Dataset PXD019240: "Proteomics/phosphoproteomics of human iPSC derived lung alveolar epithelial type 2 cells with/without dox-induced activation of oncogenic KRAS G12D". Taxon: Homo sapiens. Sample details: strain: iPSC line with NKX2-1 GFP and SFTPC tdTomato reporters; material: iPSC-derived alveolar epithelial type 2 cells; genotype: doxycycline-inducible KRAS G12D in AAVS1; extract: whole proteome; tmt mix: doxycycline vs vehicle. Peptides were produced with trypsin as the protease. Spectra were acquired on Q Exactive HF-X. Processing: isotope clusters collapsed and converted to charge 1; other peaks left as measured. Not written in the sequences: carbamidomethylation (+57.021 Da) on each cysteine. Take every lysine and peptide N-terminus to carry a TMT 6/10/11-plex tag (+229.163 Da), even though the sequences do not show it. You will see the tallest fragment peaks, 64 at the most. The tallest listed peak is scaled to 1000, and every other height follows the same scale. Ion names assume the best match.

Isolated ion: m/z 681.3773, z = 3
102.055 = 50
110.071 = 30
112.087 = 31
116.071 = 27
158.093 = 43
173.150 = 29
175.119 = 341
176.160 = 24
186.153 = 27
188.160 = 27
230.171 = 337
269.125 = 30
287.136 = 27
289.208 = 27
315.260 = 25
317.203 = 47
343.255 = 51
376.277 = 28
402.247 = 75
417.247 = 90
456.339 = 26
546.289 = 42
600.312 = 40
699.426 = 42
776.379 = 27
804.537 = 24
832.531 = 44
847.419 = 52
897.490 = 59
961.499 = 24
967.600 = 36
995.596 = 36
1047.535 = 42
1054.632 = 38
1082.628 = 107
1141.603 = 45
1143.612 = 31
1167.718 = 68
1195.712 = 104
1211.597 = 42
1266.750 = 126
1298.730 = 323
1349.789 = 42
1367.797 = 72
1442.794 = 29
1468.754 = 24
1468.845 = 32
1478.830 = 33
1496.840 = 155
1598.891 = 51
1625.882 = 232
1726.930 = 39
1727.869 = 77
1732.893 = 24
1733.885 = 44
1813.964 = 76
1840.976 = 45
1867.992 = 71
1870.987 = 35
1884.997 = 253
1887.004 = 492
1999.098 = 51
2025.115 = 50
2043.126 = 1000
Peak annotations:
175.119: y1 +R
417.247: y3 +IE
546.289: y4 +E
776.379: y6 +TE
847.419: y7 +A
1047.535: y9 +SL
317.203: b1 +S
832.531: b4 +TGK
995.596: b5 +Y
1082.628: b6 +S
1195.712: b7 +L
1266.750: b8 +A
1367.797: b9 +T
1496.840: b10 +E
1625.882: b11 +E
158.093: y1-NH3
287.136: y2-NH3
1349.789: b9-H2O
1478.830: b10-H2O
289.208: a1
804.537: a4
967.600: a5
1054.632: a6
1167.718: a7
1468.845: a10
102.055: imm(E)
112.087: imm(R-NH3)
230.171: whole tag
Candidates, best first:
* STGKYSLATEEIER, secure
Modified residues: only the fixed ones; Elemental formula: C83[13C]8H150N20[15N]2O30; Calculated monoisotopic mass: 2041.1097 Da; Mass error: +0.2 ppm; Backbone bonds with an ion: 10 of 13; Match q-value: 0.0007; From protein: TBC1 domain family member 9B (TBC1D9B, Q66K14); Position in protein: 542-555; Organism: Homo sapiens; Stretches of unproven order: T2-K4, I12-E13